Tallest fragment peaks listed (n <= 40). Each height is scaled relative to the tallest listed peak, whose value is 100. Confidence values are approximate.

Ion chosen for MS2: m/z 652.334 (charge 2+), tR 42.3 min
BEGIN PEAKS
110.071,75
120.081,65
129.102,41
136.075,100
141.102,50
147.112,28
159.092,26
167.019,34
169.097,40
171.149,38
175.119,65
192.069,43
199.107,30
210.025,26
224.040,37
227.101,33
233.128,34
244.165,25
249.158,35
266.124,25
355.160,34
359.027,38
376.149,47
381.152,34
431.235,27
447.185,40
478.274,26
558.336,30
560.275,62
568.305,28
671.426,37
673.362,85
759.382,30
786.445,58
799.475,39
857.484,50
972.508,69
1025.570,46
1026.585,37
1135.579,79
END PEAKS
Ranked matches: {"APYDALIEAANR": "confident"}
Mods: none | Matched intensity: 44% | Bonds covered: 8 of 11 | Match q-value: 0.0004 | Order taken from the database: A1-P2, A9-N11
Peaks accounted for:
mz,ion
136.08,imm(Y)
141.10,a2
169.10,b2
175.12,y1
376.15,internal-PYD
431.24,y4
447.19,b4
560.28,y5
673.36,y6
786.45,y7
857.48,y8
972.51,y9
1135.58,y10

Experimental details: Digestion of the proteins employed trypsin. MS/MS acquired on Q Exactive HF.